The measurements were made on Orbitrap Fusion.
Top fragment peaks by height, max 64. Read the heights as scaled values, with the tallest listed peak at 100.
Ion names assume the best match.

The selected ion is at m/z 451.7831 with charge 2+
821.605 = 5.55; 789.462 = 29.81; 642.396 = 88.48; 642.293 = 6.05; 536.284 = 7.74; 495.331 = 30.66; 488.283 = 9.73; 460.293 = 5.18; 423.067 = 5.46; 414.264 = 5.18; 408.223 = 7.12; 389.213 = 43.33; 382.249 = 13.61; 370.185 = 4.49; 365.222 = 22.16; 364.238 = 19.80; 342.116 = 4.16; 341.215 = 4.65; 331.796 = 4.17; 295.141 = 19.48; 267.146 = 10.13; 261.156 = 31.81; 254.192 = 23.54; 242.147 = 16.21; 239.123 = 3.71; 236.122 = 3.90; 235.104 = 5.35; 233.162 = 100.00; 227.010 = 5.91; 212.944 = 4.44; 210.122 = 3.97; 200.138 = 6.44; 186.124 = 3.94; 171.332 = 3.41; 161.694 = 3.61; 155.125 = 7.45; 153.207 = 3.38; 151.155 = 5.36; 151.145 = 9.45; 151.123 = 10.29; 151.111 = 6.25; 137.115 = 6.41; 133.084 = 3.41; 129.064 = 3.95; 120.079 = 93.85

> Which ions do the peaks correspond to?
155.125 = y(1), 254.192 = y(2), 382.249 = y(3), 495.331 = y(4), 642.396 = y(5), 789.462 = y(6), 261.156 = b(2), 408.223 = b(3), 137.115 = y(1)-H2O, 364.238 = y(3)-H2O, 365.222 = y(3)-NH3, 233.162 = a(2), 242.147 = internal LQ, 267.146 = internal FF-CO, 295.141 = internal FF, 341.215 = internal LQV, 389.213 = internal FLQ, 488.283 = internal FLQV, 536.284 = internal FFLQ, 120.079 = immonium F

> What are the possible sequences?
* LFFLQVK[Label:13C(6)15N(2)], 99%

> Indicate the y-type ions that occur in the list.
y1, y2, y3, y4, y5 and y6.

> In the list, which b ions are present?
b2 and b3.

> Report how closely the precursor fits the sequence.
Theoretical m/z = 451.7831, thus error = 0.0 ppm.

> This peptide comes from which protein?
Moesin (MSN, P26038), residues 101 to 107; number of other genes with the same peptide: 3.